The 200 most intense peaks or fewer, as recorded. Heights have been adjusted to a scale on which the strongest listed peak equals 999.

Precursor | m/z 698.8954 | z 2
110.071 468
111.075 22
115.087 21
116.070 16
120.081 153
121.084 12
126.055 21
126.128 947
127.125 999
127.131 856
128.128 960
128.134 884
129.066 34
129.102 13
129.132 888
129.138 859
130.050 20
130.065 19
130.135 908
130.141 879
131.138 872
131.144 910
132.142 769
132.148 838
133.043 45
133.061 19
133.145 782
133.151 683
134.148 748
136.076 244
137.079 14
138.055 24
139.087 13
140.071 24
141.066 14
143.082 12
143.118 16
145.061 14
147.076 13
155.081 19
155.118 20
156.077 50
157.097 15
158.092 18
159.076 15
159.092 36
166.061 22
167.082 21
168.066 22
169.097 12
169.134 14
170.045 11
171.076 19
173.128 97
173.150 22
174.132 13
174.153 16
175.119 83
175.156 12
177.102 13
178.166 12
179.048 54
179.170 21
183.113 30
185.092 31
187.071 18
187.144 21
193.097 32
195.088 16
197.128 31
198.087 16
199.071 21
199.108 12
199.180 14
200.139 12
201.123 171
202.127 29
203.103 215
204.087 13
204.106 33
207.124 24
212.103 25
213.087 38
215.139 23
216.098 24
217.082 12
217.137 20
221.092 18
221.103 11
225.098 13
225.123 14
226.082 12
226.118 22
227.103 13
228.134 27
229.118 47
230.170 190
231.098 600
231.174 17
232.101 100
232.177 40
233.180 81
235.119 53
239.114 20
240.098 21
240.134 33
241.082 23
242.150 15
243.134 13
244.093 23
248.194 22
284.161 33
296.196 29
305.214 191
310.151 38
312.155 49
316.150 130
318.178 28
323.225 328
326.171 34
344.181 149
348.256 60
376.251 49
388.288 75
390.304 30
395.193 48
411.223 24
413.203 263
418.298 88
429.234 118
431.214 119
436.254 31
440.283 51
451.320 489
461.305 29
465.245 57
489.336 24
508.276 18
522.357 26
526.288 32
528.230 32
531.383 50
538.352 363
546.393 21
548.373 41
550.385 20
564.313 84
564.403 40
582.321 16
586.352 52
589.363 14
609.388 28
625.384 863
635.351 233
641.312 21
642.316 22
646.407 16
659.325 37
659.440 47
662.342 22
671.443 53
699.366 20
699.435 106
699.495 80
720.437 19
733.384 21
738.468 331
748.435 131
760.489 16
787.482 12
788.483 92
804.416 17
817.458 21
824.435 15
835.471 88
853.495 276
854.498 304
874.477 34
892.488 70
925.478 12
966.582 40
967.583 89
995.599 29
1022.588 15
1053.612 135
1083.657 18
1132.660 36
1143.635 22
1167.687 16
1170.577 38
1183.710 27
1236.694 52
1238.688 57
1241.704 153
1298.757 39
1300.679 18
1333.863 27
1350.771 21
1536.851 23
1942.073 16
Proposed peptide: TELSIDISSK[+304.2071]
Probability: 99%
PTMs: a TMTpro tag on K10; Formula: C54[13C]7H106N12[15N]2O22; Error: -1.4 ppm; Bonds covered: 8 of 9; Residues whose order the peaks leave open: T1-E2
Matched peaks:
- 451.320: y1
- 538.352: y2
- 625.384: y3
- 738.468: y4
- 853.495: y5
- 966.582: y6
- 1053.612: y7
- 231.098: b2
- 344.181: b3
- 431.214: b4
- 659.325: b6
- 213.087: b2-H2O
- 326.171: b3-H2O
- 413.203: b4-H2O
- 526.288: b5-H2O
- 641.312: b6-H2O
- 203.103: a2
- 173.128: internal-LS-CO
- 183.113: internal-LS-H2O
- 201.123: internal-LS
- 215.139: internal-EL-CO
- 225.123: internal-EL-H2O
- 229.118: internal-ID
- 243.134: internal-EL
- 316.150: internal-SID
- 429.234: internal-LSID
- 305.214: cleaved tag
- 126.128: reporter
- 127.125: reporter
- 127.131: reporter
- 128.128: reporter
- 128.134: reporter
- 129.132: reporter
- 129.138: reporter
- 130.135: reporter
- 130.141: reporter
- 131.138: reporter
- 131.144: reporter
- 132.142: reporter
- 132.148: reporter
- 133.145: reporter
- 133.151: reporter
- 134.148: reporter
- 174.132: internal-LS-CO 13C
- 202.127: internal-LS 13C
- 204.106: a2 13C
- 232.101: b2 13C

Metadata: The sample was taken from Rattus norvegicus. Sample conditions: material: hippocampus; time: young adult (8 weeks old at start); tmt mix: ethanol gavage and water gavage rats; fraction: 16. Cleaved with trypsin. Instrument for these spectra: Q Exactive HF.